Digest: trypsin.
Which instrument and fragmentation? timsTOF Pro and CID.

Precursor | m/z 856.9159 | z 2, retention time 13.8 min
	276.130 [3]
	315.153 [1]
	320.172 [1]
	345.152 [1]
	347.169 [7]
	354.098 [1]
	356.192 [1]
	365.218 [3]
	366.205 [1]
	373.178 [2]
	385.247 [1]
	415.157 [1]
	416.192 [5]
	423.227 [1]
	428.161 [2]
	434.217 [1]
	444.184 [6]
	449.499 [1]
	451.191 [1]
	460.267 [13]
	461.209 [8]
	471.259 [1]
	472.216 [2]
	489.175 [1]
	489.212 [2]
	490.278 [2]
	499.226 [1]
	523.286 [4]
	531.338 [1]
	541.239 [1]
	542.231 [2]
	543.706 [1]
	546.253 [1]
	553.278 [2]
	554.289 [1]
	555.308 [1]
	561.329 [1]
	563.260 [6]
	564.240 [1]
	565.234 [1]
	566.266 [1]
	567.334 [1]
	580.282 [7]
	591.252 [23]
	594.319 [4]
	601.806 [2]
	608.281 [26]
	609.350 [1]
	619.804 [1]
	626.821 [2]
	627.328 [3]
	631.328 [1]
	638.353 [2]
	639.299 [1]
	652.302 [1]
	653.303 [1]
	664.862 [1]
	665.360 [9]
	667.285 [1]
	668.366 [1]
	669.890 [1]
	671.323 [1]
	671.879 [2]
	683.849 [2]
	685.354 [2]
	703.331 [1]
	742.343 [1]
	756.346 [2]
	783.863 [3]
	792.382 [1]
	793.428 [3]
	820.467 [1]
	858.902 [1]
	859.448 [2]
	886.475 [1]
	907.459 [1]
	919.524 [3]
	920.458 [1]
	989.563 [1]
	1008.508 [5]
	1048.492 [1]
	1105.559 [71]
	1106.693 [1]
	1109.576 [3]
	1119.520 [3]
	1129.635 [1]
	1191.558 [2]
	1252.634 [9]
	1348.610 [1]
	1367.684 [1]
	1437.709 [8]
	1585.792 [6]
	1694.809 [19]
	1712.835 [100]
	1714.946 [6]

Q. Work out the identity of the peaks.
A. y(3) at 365.218 | y(5) at 523.286 | y(6) at 594.319 | y(7) at 665.360 | y(8) at 793.428 | y(10) at 1008.508 | y(11) at 1105.559 | y(11)^2 at 553.278 | y(12) at 1252.634 | y(12)^2 at 626.821 | y(13)^2 at 683.849 | y(14) at 1437.709 | b(3) at 276.130 | b(4) at 347.169 | b(5) at 461.209 | b(6) at 608.281 | b(8) at 792.382 | b(10) at 1048.492 | b(11) at 1119.520 | b(14) at 1348.610 | b(5)-NH3 at 444.184 | b(6)-NH3 at 591.252 | a(6) at 580.282 | prec at 1712.835

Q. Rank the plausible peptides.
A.
  AGFANFPSQQAASAFAK | 99%